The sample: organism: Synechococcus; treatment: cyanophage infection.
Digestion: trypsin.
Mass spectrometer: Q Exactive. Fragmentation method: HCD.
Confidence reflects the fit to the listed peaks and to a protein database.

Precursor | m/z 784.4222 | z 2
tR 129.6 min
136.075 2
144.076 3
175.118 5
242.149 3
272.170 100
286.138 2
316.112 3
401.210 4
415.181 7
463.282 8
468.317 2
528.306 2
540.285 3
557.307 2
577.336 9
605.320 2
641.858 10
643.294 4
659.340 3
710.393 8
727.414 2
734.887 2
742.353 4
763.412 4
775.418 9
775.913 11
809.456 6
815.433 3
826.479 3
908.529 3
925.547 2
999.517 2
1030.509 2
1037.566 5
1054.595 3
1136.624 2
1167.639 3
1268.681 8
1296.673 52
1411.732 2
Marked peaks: y1 +R = 175.118, y2 +P = 272.170, y3 +E = 401.210, y4 +R = 557.307, y6 +GI = 727.414, y7 +V = 826.479, y8 +V = 925.547, y8++ = 463.282, y9 +E = 1054.595, y10++ +V = 577.336, y11++ +E = 641.858, y12 +E = 1411.732, y13++ +G = 734.887, b3 +VGE = 286.138, b4 +E = 415.181, b6 +VE = 643.294, b7 +V = 742.353, b11 = 1167.639, b12 +E = 1296.673, y4-NH3 = 540.285, y6-NH3 = 710.393, y7-NH3 = 809.456, y8-NH3 = 908.529, y9-NH3 = 1037.566, y10-NH3 = 1136.624, a12 = 1268.681, p-H2O++ = 775.418, p-NH3++ = 775.913, int. GEE = 316.112
First choice: VGEEVEVVGIREPR - confident, 99%
PTMs: none
Chemical formula: C67H114N20O23
Calculated mass: 1566.8366 Da
Error: -4.3 ppm
Explained intensity: 91%
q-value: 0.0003
Observed mass: 1566.830 Da
Stretches of unproven order: G9-I10